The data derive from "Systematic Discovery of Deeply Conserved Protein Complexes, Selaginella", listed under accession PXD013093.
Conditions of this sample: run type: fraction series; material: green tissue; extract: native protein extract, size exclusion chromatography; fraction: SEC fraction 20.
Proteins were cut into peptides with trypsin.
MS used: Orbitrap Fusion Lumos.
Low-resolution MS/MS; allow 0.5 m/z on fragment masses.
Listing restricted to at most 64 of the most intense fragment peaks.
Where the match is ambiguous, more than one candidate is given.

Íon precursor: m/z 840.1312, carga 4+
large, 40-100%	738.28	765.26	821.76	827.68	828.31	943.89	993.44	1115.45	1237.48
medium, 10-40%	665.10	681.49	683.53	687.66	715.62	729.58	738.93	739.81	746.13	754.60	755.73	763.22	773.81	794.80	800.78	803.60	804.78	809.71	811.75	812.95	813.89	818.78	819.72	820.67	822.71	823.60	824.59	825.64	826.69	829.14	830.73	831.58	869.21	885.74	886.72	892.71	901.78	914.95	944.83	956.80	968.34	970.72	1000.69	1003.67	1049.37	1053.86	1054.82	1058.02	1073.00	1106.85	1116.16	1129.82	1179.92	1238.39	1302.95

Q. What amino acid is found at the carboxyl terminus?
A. K, that is, lysine.

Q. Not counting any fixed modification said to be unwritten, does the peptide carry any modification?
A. No, nothing to report.

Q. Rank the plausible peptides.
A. RADNPEAMDEDEVDEIAEIRPAHFEEAMK
Confidence in the match: firm

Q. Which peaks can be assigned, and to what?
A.
- b6, 683.53
- b12++, 687.66
- y6 or b7, 754.60
- y13++, 765.26
- b14++, 794.80
- y14++, 821.76
- y22+++ or b23+++, 869.21
- b8, 885.74
- b8 isotope, 886.72
- y16++, 943.89
- y17++, 993.44
- b9, 1000.69
- y19++, 1115.45
- y20++, 1179.92
- y21++, 1237.48
- y22++ or b23++, 1302.95

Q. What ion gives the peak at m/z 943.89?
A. m/z 943.89 corresponds to y16++, i.e. the last 16 residues (DEIAEIRPAHFEEAMK), charge 2+.

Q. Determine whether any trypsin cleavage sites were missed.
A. 1 missed, following R1.

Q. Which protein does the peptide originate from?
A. Cell division cycle protein 48 (SELMODRAFT_145748, D8RDJ0), residues 723 to 751; it is shared, with other genes numbering 1.

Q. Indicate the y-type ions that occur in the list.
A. y13, y14, y16, y17, y19, y20 and y21.